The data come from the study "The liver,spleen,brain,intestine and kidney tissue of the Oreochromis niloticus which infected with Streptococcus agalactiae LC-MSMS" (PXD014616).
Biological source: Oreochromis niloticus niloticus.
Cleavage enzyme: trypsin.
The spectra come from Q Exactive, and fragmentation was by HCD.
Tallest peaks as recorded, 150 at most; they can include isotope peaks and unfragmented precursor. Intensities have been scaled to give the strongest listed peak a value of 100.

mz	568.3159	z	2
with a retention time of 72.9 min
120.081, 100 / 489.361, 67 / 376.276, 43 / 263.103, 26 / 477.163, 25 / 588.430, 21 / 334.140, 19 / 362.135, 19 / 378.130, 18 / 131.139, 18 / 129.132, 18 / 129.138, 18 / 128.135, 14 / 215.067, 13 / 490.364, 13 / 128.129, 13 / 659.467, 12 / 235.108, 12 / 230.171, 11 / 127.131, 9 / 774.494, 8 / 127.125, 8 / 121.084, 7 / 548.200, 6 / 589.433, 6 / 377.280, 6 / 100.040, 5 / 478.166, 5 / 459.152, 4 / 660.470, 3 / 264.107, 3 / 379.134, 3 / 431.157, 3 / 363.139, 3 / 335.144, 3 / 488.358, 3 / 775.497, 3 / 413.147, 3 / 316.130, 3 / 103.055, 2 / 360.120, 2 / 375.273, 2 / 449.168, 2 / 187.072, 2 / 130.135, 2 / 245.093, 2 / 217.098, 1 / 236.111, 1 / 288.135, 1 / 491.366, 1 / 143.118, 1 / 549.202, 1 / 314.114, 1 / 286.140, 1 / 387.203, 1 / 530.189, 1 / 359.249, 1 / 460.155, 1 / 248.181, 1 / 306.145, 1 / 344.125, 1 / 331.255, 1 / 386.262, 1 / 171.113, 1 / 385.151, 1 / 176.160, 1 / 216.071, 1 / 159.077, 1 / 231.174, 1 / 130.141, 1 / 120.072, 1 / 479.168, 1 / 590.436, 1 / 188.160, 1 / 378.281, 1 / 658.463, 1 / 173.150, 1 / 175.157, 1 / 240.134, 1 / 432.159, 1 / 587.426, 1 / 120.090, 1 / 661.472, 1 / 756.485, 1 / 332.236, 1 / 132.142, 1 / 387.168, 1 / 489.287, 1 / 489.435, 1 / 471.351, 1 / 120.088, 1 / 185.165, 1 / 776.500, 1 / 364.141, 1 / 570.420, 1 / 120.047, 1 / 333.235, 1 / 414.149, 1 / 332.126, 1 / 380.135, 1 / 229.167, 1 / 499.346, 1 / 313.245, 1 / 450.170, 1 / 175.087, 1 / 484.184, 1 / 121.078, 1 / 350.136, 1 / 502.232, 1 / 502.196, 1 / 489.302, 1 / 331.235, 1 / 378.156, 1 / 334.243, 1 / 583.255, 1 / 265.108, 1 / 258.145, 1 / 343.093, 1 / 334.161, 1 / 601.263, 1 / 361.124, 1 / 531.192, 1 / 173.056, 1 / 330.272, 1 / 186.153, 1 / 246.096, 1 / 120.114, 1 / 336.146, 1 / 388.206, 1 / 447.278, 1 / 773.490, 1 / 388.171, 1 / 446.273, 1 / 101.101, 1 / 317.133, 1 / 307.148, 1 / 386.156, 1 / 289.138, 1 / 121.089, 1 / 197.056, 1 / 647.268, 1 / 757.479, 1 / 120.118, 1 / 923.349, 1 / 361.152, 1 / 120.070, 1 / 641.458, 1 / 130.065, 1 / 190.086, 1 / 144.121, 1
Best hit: [Acetyl]-GDFDAVLK[TMT6plex] (very strong)
Modified residues: acetylation on the N-terminus and a TMT 6/10/11-plex tag on K8 | Formula: C49[13C]4H83N10[15N]O16 | Theoretical neutral mass: 1134.6124 Da | Bonds covered: 7 of 7 | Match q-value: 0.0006 | Protein's organism: Oreochromis niloticus
Marked peaks: 376.28 (y1) | 489.36 (y2) | 588.43 (y3) | 659.47 (y4) | 774.49 (y5) | 100.04 (b1) | 215.07 (b2) | 362.14 (b3) | 477.16 (b4) | 548.20 (b5) | 647.27 (b6) | 359.25 (y1-NH3) | 471.35 (y2-H2O) | 570.42 (y3-H2O) | 641.46 (y4-H2O) | 756.49 (y5-H2O) | 197.06 (b2-H2O) | 344.13 (b3-H2O) | 459.15 (b4-H2O) | 530.19 (b5-H2O) | 187.07 (a2) | 334.14 (a3) | 449.17 (a4) | 143.12 (AV-CO internal) | 171.11 (AV internal) | 235.11 (DF-CO internal) | 263.10 (DF internal) | 286.14 (DAV internal) | 378.13 (DFD internal) | 120.08 (imm F) | 230.17 (whole tag) | 127.13 (tag reporter) | 127.13 (tag reporter) | 128.13 (tag reporter) | 128.14 (tag reporter) | 129.13 (tag reporter) | 129.14 (tag reporter) | 130.14 (tag reporter) | 130.14 (tag reporter) | 131.14 (tag reporter) | 132.14 (tag reporter 13C) | 144.12 (AV-CO internal 13C) | 216.07 (b2 13C) | 231.17 (whole tag 13C) | 236.11 (DF-CO internal 13C) | 264.11 (DF internal 13C) | 265.11 (DF internal 13C2) | 335.14 (a3 13C) | 336.15 (a3 13C2) | 363.14 (b3 13C) | 364.14 (b3 13C2) | 377.28 (y1 13C) | 378.28 (y1 13C2) | 379.13 (DFD internal 13C) | 380.14 (DFD internal 13C2) | 450.17 (a4 13C) | 460.16 (b4-H2O 13C) | 478.17 (b4 13C) | 479.17 (b4 13C2) | 490.36 (y2 13C) | 491.37 (y2 13C2) | 531.19 (b5-H2O 13C) | 549.20 (b5 13C) | 589.43 (y3 13C) | 590.44 (y3 13C2) | 660.47 (y4 13C) | 661.47 (y4 13C2) | 775.50 (y5 13C) | 776.50 (y5 13C2)